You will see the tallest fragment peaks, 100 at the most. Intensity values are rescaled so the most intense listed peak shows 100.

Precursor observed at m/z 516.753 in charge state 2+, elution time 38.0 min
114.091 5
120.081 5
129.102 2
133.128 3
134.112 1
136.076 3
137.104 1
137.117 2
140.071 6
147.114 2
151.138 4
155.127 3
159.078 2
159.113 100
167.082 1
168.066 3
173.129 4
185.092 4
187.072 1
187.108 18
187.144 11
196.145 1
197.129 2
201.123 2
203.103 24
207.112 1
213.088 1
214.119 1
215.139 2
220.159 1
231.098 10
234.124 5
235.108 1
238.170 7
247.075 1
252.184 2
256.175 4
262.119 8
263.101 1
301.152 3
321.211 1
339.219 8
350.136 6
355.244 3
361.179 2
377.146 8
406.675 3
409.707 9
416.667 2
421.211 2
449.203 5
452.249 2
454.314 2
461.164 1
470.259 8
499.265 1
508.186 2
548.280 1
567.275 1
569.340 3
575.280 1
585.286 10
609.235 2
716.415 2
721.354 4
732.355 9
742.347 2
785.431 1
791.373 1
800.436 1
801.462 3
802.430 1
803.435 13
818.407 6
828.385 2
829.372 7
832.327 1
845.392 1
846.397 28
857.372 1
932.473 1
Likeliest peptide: SVNFDMTSK[+4.0251]
Probability correct: 99%
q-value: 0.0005
Source protein: Programmed cell death 6-interacting protein (PDCD6IP, Q8WUM4)
Residues: 575-583
Explained peaks: immonium F = 120.08, y1-H2O+ = 133.13, y1-NH3+ = 134.11, y1+ = 151.14, a2+ = 159.11, b2+ = 187.11, VN internal = 214.12, y2-H2O+ = 220.16, NF-CO internal = 234.12, FD-CO internal = 235.11, y2+ = 238.17, DM internal = 247.08, NF internal = 262.12, FD internal = 263.10, b3+ = 301.15, y3-H2O+ = 321.21, y3+ = 339.22, NFD internal = 377.15, y4-H2O+ = 452.25, y4+ = 470.26, NFDM internal = 508.19, y5-H2O+ = 567.28, y5+ = 585.29, y6+ = 732.36, y7-H2O+ = 828.39, y7-NH3+ = 829.37, y7+ = 846.40

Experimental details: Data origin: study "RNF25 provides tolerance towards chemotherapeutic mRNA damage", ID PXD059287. This sample is of Homo sapiens origin. Sample details: strain: HAP1; material: cells; dose: 5 µM; time: 4 hours; extract: diGly (ubiquitin remnant) peptide enrichment. The digestion used trypsin. Mass spectrometer Q Exactive Plus, fragmentation HCD.